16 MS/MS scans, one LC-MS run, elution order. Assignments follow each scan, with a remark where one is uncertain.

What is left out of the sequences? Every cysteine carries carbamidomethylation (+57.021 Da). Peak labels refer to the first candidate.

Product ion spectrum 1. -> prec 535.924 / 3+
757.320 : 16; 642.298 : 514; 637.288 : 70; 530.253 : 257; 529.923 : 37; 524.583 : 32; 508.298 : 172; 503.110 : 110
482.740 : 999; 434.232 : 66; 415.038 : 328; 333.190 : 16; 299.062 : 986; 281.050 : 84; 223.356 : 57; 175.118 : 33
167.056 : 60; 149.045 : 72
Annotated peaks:
ion	m/z
y1 +R	175.118
y3 +AS	333.190
y6 +GHD	642.298
y7 +N(+0.98)	757.320
b8^2	482.740
b11^2 +GHD	637.288
precursor-H2O^3	529.923
precursor-NH3^3	530.253
Candidates:
  GRDNHRLN(+0.98)GHDASR [probable, 85%]
  anything else [unlikely, 15%]

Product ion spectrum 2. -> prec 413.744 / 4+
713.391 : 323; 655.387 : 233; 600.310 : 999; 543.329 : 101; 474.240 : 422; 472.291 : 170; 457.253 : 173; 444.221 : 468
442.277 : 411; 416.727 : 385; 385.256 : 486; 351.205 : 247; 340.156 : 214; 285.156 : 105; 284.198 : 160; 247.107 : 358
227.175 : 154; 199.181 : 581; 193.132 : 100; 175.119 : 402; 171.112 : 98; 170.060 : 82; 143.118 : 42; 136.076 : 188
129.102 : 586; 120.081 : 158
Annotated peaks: -
Candidates: unknown

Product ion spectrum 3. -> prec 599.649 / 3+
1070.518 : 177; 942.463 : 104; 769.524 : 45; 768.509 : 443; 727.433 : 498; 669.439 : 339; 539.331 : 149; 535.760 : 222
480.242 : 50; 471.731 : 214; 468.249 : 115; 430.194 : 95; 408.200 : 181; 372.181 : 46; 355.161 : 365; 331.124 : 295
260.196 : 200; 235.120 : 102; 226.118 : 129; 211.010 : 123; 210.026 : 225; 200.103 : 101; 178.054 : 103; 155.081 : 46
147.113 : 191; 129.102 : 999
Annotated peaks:
ion	m/z
y2 +KI	260.196
y6	727.433
b3 +AGA	200.103
b5 +AH	408.200
b8^2 +PHT	372.181
b10 +AQ	942.463
b10^2	471.731
b11 +Q	1070.518
b11^2	535.760
int PQE	355.161
int PQEL	468.249
Candidates:
  AGAAHPHTAQQPQELKI [probable, 90%]

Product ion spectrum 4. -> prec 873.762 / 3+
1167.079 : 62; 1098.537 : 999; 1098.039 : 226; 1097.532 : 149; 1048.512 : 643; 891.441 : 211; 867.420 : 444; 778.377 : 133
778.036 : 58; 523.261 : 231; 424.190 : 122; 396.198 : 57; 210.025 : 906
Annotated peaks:
ion	m/z
y16^2	891.441
y19^2 +AQD	1048.512
y20^2 +V	1098.039
b4	424.190
b5 +V	523.261
a4	396.198
precursor-H2O^3	867.420
y20^2+i	1098.537
Candidates:
  GTQHVAQDAGNRDTGTVKWFNTSK selected as M+1 [possible, 60%]
  anything else [possible, 40%]

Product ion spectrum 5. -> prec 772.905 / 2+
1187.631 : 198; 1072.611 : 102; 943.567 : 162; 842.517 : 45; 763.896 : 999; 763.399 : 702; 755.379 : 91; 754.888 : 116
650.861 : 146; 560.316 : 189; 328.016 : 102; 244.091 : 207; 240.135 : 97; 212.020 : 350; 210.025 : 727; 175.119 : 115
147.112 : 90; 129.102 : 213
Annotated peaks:
ion	m/z
y1 +K	147.112
y7	842.517
y8 +T	943.567
y9 +E	1072.611
y10 +D	1187.631
y11^2 +L	650.861
b2 +QD	244.091
y1-H2O	129.102
precursor-H2O^2	763.399
precursor-NH3^2	763.896
Candidates:
  QDLDETALRLNQK selected as M+1 [confident, 99%]

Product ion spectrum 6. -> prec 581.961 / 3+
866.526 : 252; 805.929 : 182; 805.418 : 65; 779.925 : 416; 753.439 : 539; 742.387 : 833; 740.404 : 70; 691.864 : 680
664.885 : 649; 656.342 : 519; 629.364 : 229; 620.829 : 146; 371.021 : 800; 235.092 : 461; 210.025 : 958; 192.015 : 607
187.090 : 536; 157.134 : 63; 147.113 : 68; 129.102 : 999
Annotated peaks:
ion	m/z
y1 +K	147.113
y6	753.439
y7 +I	866.526
y10^2 +DQM	620.829
y11^2 +A	656.342
y12^2 +A	691.864
y13^2 +T	742.387
y1-H2O	129.102
Candidates:
  AGMTAADQMIAEHLRK selected as M+1 [probable, 90%]

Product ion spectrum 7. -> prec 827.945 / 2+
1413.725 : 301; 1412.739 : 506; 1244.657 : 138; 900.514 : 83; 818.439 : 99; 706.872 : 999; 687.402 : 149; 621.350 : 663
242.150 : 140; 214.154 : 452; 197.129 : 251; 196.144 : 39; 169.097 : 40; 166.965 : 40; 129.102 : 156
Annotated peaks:
ion	m/z
y7	687.402
y9 +NV	900.514
y12 +SEQ	1244.657
y14 +PA	1412.739
y14^2	706.872
b2 +QL	242.150
y1-H2O	129.102
a2	214.154
precursor-H2O^2	818.439
int PA	169.097
Candidates:
  QLPASEQNVAEVAGLK selected as M+1 [probable, 90%]

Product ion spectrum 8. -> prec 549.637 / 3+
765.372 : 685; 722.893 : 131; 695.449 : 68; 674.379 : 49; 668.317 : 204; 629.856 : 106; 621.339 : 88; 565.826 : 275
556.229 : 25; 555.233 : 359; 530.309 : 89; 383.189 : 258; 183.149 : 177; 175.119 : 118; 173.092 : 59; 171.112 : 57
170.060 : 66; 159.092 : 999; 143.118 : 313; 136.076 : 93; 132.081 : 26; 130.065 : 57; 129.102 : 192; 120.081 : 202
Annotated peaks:
ion	m/z
y1 +R	175.119
y4 +GCY	555.233
y5 +I	668.317
y6 +P	765.372
y6^2	383.189
b7	695.449
int IG-CO	143.118
int IG	171.112
imm. Y	136.076
imm. W	159.092
Candidates:
  IKAAPITWPIGCYR selected as M+1 [probable, 90%]

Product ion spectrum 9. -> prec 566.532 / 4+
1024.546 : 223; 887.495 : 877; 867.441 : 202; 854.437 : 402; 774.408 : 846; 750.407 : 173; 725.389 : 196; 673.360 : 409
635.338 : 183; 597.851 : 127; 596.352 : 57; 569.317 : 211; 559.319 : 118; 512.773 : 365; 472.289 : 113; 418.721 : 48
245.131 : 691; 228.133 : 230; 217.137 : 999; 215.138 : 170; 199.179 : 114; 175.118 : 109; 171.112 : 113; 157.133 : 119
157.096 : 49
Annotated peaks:
ion	m/z
y6	596.352
y7 +E	725.389
y8 +E	854.437
y10 +GI	1024.546
y10^2	512.773
y11^2 +L	569.317
y8-H2O^2	418.721
Candidates:
  NNEFDHANLALGIEEAHALGK [probable, 90%]

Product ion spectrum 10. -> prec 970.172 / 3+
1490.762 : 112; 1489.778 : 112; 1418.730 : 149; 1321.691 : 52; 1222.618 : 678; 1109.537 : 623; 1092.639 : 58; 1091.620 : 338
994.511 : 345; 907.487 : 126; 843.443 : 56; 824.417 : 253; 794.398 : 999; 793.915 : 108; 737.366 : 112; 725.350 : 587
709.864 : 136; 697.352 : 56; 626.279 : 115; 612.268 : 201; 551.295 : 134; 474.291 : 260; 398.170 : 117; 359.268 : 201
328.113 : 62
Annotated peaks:
ion	m/z
y4	551.295
y5 +W	737.366
y6 +G	794.398
y7 +L	907.487
y8 +S	994.511
y9 +D	1109.537
y10 +L	1222.618
y11 +V	1321.691
y13 +PA	1489.778
b10	1091.620
b13 +PDD	1418.730
b13^2	709.864
b15^2 +PA	793.915
b16^2 +V	843.443
int PDD	328.113
Candidates:
  ALIDKAHQLTPDDPAVLDSLGWVNYR selected as M+1 [probable, 90%]

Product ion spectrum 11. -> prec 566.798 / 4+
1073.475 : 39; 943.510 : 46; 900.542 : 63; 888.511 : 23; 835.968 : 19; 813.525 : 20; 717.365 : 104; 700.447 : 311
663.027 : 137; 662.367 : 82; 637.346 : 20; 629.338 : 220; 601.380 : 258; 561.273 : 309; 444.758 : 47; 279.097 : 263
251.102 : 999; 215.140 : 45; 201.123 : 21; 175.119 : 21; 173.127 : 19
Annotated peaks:
ion	m/z
y5	601.380
y6 +V	700.447
y7 +I	813.525
y17^2	943.510
y17^3	629.338
y18^3 +V	662.367
b2 +DY	279.097
a2	251.102
int SI-CO	173.127
int SI	201.123
Candidates:
  DYVSEVDRAAEQSIVNALRK selected as M+1 [probable, 90%]

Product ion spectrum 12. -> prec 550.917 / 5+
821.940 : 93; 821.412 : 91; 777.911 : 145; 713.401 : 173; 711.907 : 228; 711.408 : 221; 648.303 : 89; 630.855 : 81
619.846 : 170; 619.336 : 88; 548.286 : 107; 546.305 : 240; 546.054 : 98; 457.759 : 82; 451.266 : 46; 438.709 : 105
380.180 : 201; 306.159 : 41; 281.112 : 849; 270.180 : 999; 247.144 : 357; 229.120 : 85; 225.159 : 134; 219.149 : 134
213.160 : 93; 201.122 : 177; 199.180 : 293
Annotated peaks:
ion	m/z
y12^2	713.401
y13^2 +E	777.911
b2 +LV	213.160
Candidates:
  LVEVVKLVDLSESAHIERELMLVK selected as M+1 [possible, 60%]
  anything else [possible, 40%]

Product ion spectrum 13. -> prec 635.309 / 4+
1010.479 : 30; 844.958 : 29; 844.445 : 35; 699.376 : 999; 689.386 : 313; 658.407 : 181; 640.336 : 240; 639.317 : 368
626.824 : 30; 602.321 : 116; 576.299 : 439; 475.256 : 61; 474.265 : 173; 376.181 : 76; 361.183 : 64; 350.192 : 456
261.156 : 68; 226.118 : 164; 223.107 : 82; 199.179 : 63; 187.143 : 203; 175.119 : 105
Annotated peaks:
ion	m/z
y1 +R	175.119
y3 +GE	361.183
y4 +L	474.265
y5 +Q	602.321
y6 +P	699.376
y6^2	350.192
y17^2	1010.479
a2	223.107
int PQ	226.118
Candidates:
  YSPAVTALAHWSQ(+0.98)DFYPQLGER selected as M+1 [possible, 60%]
  YSPAVTALAHWSQDFYPQLGER selected as M+2 [unlikely, 30%]
A deamidated peptide is hard to tell from a heavier isotope of the unmodified one.

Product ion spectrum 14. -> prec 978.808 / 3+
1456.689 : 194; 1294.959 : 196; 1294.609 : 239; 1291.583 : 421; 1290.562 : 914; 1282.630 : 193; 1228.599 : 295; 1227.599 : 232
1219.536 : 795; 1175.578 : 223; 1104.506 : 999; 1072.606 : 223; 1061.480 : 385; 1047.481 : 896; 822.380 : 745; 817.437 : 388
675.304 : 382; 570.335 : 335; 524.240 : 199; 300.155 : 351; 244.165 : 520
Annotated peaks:
ion	m/z
y6	675.304
y7 +F	822.380
y9 +PQ	1047.481
y9^2	524.240
y10 +G	1104.506
y11 +D	1219.536
y12 +A	1290.562
b3 +IEG	300.155
b8	817.437
Candidates:
  IEGLSFGLWLNGEQVADGPQFDNAEAR selected as M+1 [probable, 85%]
  IEGLSFGLWLN(+0.98)GEQVADGPQFDNAEAR [unlikely, 5%]
A deamidated peptide is hard to tell from a heavier isotope of the unmodified one.

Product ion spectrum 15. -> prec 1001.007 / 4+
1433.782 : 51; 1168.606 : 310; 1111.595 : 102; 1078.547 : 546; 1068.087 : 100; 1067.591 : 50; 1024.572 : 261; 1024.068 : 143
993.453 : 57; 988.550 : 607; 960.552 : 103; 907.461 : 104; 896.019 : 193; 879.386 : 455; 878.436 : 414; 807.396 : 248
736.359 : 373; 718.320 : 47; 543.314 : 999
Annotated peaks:
ion	m/z
y5	543.314
y17^2	896.019
y20^2 +GGA	988.550
y21^2 +A	1024.068
y22^2 +S	1067.591
y24^2 +DS	1168.606
b10	1078.547
y21^2+i	1024.572
y22^2+i	1068.087
Candidates:
  AVSIDYTLTNDAGETIDSSAGGAPLVYLHGAGNIIPGLEK selected as M+1 [unlikely, 30%]
  AVSIDYTLTN(+0.98)DAGETIDSSAGGAPLVYLHGAGNIIPGLEK [unlikely, 20%]
  anything else [possible, 50%]

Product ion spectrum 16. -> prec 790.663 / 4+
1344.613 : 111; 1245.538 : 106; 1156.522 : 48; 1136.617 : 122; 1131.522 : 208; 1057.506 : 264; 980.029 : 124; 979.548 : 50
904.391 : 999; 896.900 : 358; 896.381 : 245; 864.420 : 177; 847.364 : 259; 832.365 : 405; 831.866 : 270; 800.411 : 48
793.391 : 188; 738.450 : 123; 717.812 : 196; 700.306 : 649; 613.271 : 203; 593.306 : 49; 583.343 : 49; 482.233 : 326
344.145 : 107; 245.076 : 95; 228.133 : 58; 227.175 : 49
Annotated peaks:
ion	m/z
y4	482.233
y5 +M	613.271
y6 +S	700.306
y7 +F	847.364
y8 +G	904.391
y10 +NL	1131.522
b7	738.450
int LN	228.133
Candidates:
  LTGKLPQPLFDTQLAAGYLNLGFSMGYSR selected as M+1 [likely, 75%]
  LTGKLPQPLFDTQLAAGYLNIGFSMGYSR selected as M+1 [unlikely, 15%]
These differ only by I and L, which have the same mass.

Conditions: The material is from Pseudomonas putida KT2440. Sample details: strain: PaW85 (KT2440 isogenic); material: whole cells; genotype: truA deletion; medium: M9 glucose + casamino acids; time: mid-log phase. The sample was digested using trypsin. What were the spectra measured on? LTQ Orbitrap XL.